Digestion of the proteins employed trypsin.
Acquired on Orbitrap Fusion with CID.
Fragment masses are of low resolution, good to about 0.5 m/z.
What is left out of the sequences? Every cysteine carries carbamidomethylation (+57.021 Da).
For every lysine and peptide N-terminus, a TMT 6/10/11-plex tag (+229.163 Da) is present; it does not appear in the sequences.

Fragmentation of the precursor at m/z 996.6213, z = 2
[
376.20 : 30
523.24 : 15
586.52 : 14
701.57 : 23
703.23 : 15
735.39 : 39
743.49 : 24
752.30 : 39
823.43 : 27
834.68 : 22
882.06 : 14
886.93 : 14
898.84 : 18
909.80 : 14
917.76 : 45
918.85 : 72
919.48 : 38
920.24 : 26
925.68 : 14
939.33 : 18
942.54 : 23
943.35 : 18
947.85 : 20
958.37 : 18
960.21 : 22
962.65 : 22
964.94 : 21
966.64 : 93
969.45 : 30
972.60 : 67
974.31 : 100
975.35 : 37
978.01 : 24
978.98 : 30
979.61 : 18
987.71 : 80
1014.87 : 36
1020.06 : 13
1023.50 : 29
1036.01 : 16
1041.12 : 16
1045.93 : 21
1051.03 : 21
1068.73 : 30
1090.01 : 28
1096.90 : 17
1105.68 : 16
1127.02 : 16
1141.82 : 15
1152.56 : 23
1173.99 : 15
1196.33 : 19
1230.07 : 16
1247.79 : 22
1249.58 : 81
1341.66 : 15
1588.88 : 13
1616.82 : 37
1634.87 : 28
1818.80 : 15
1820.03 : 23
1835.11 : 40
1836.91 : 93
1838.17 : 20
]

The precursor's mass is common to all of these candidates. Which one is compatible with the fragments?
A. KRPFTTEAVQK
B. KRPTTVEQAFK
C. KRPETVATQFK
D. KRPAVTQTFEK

The answer is C. b and y ions with a match: 7 for A, 9 for B, 13 for C and 6 for D.

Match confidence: good, 90%
Fragment annotation: 376.20 y1; 523.24 y2; 752.30 y4; 1023.50 y7; 1152.56 y8; 1249.58 y9; 703.23 y10 2+; 743.49 b2; 969.45 b4; 1341.66 b8; 1616.82 b10; 1588.88 a10; 823.43 y5 or b3-NH3; 987.71 precursor-H2O 2+